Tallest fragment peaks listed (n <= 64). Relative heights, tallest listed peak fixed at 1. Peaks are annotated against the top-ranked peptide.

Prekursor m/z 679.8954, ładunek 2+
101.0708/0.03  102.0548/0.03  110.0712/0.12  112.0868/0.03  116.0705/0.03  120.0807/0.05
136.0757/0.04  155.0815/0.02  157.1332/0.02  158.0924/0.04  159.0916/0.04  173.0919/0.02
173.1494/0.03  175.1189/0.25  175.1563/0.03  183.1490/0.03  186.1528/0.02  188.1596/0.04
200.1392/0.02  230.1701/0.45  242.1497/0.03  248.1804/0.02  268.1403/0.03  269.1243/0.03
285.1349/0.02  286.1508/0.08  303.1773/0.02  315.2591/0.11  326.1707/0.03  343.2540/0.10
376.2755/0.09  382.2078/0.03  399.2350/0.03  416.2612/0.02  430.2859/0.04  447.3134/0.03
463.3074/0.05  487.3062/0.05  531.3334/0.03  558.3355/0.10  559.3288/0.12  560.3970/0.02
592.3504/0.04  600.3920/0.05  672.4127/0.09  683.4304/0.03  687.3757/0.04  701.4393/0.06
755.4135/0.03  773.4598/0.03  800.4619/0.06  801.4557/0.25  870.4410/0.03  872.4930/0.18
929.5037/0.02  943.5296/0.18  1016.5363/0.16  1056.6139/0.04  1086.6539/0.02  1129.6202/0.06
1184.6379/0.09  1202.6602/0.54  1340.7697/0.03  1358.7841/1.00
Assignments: 175.1189 is y(1) +R | 303.1773 is y(2) +Q | 416.2612 is y(3) +L | 558.3355 is y(5) +AA | 687.3757 is y(6) +E | 800.4619 is y(7) +L | 929.5037 is y(8) +E | 1016.5363 is y(9) +S | 343.2540 is b(1) +[+229.1629]-L | 430.2859 is b(2) +S | 559.3288 is b(3) +E | 672.4127 is b(4) +L | 801.4557 is b(5) +E | 872.4930 is b(6) +A | 943.5296 is b(7) +A | 1056.6139 is b(8) +L | 158.0924 is y(1)-17 | 286.1508 is y(2)-17 | 399.2350 is y(3)-17 | 315.2591 is a(1) | 531.3334 is a(3) | 773.4598 is a(5) | 1358.7841 is precursor | 101.0708 is Imm-Q | 102.0548 is Imm-E | 112.0868 is Imm-R-17 | 230.1701 is whole tag
Candidate peptides:
* [+229.1629]-LSELEAALQR (prob. 99%)
PTMs: a TMT 6/10/11-plex tag on the N-terminus | Chemical formula: C56[13C]4H104N15[15N]O19 | Monoisotopic mass: 1357.7768 Da | Matched intensity: 65% | Backbone bonds with an ion: 9 of 9 | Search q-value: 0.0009 | From protein: Keratin, type II cytoskeletal 8 (KRT8, P05787)

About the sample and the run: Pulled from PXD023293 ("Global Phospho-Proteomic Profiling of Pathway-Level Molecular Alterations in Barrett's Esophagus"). Taxon: Homo sapiens. Sample conditions: material: esophageal biopsy; multiplexed: Barrett's esophagus, paired adjacent normal and non-Barrett's control biopsies. Protein cleavage by trypsin. The instrument used was Q Exactive HF-X. Multiply charged fragments may be listed at their singly charged m/z, since the data were charge-deconvoluted.